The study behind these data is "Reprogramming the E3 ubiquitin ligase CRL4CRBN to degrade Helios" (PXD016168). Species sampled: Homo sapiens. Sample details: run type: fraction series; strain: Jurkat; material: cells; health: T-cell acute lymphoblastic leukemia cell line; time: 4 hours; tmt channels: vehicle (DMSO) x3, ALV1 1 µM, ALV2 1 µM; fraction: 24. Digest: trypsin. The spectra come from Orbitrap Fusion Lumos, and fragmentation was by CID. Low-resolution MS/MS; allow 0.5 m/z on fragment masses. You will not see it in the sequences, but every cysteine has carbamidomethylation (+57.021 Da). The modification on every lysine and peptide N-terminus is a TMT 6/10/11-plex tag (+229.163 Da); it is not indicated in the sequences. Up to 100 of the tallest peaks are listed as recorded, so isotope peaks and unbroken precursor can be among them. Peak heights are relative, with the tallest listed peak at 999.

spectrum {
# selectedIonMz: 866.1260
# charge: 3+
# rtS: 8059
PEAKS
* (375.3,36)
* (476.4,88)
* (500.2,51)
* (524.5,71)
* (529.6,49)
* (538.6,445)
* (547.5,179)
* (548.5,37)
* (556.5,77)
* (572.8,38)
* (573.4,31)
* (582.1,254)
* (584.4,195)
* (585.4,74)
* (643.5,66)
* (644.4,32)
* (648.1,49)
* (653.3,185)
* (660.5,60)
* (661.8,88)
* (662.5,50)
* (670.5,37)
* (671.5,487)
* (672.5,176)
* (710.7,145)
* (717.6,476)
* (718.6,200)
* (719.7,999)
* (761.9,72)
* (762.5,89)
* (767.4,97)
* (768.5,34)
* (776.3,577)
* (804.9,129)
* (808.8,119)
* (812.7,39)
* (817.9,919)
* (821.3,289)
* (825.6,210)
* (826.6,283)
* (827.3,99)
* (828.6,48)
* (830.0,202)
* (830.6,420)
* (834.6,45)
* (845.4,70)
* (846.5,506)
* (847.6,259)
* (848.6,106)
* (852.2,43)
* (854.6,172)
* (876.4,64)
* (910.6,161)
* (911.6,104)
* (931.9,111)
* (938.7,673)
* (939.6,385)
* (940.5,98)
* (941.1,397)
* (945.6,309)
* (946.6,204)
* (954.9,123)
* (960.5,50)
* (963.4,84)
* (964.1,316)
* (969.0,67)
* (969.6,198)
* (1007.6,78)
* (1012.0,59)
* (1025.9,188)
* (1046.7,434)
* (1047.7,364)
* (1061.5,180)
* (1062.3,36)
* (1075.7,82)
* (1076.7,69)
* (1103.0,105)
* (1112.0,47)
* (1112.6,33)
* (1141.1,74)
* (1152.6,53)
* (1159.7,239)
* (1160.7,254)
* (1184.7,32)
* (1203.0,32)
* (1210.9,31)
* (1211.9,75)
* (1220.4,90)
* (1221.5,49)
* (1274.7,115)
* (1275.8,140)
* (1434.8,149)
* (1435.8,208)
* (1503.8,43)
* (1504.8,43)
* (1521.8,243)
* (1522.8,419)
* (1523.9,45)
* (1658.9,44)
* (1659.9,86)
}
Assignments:
719.7  b12^2
938.7  b8
776.3  b13^2
846.5  y8
671.5  b5
717.6  y7
538.6  b9^2
1046.7  y10
939.6  b8 isotope
1047.7  y10 isotope
945.6  y9
826.6  b14^2
847.6  y8 isotope
582.1  b10^2
1521.8  y14
1159.7  y11
825.6  b7
946.6  y9 isotope
830.0  y15^2
718.6  y7 isotope
584.4  b4
1025.9  b18^2
1061.5  b19^2
547.5  y5
672.5  b5 isotope
910.6  a8
1434.8  y13
710.7  b12-H2O^2
1274.7  y12
476.4  y4
661.8  b11^2
963.4  y18^2
1075.7  b9
556.5  a4
1211.9  b22^2
585.4  b4 isotope
1076.7  b9 isotope
969.0  b17^2
660.5  y6
828.6  y8-H2O
1658.9  y15
1504.8  y14-NH3
1503.8  y14-H2O
548.5  y5 isotope
375.3  y3
Suggested sequence: SGPISPGIHSCDLTVEGLATVTR
Assignment confidence: almost certain
Not ruled out: none in contention
Precursor error: +1.2 ppm
Backbone bonds with an ion: 17 of 22
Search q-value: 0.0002
Protein match: tRNA-specific adenosine deaminase 1 (ADAT1, Q9BUB4)
Protein positions: 223-245
Species: Homo sapiens
Measured neutral mass: 2595.356 Da
Order taken from the database: S1-I4, P6-G7, V21-T22